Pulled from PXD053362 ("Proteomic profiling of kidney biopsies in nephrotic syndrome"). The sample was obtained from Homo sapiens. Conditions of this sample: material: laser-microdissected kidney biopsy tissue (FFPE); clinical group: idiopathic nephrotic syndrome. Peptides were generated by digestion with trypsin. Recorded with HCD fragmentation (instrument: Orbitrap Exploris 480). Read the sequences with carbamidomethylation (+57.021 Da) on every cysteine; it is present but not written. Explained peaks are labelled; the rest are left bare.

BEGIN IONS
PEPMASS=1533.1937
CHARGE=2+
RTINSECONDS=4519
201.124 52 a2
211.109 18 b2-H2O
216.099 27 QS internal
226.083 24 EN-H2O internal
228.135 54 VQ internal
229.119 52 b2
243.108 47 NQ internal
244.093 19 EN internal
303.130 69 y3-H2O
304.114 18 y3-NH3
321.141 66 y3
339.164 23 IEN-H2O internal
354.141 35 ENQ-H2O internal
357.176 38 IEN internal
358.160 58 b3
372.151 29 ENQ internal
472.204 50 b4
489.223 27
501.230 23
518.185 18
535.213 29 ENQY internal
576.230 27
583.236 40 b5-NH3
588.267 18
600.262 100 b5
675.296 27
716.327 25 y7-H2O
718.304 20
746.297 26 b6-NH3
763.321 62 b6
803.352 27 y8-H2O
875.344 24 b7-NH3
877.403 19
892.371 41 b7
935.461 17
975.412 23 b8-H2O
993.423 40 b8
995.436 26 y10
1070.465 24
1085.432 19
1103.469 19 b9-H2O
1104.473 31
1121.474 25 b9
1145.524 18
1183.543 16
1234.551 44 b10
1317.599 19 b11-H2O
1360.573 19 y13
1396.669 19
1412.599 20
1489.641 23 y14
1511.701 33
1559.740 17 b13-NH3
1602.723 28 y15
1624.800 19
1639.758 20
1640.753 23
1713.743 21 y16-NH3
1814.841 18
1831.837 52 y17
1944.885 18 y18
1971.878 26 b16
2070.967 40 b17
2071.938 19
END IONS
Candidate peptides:
- DIENQYETQITQIEHEVSSSGQEVQSS | 0.99
Calculated monoisotopic mass: 3064.3745 Da | Intensity explained: 76% | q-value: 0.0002 | Source protein: Keratin, type I cytoskeletal 9 (KRT9, P35527) | Location: 340-366 | Order not shown by the fragments: D1-I2, T11-Q12, H15-E16, S18-V24, Q25-S27